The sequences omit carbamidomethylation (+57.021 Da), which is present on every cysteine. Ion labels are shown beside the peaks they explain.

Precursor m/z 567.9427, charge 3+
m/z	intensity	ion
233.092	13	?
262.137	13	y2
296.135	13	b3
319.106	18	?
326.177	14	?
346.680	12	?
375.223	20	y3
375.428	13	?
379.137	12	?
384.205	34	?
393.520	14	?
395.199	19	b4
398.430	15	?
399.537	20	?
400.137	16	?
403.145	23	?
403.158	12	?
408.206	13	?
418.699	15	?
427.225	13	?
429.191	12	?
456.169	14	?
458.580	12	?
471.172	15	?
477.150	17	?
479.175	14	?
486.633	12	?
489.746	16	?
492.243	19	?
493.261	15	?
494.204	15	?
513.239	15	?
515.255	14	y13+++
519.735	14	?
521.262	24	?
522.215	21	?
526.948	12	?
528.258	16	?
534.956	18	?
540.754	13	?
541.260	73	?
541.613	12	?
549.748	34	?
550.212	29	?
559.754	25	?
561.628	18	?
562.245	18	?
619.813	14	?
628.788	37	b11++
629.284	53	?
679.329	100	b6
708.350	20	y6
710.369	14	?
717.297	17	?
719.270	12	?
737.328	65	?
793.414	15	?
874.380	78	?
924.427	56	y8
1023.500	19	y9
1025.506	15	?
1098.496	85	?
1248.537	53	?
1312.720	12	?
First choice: SAHVFHVTDFDAIDK
Confidence: 99%
Mods: none
Formula: C77H112N20O24
Calculated mass: 1700.8158 Da
Share of listed intensity explained: 21%
Backbone bonds with an ion: 9 of 14
Neutral mass: 1700.806 Da
Order not shown by the fragments: S1-A2, F5-H6, T8-D9, F10-D11, D14-K15

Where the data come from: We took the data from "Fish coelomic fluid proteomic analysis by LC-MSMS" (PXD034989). Enzyme used for proteolysis: trypsin. Data acquired on timsTOF Pro.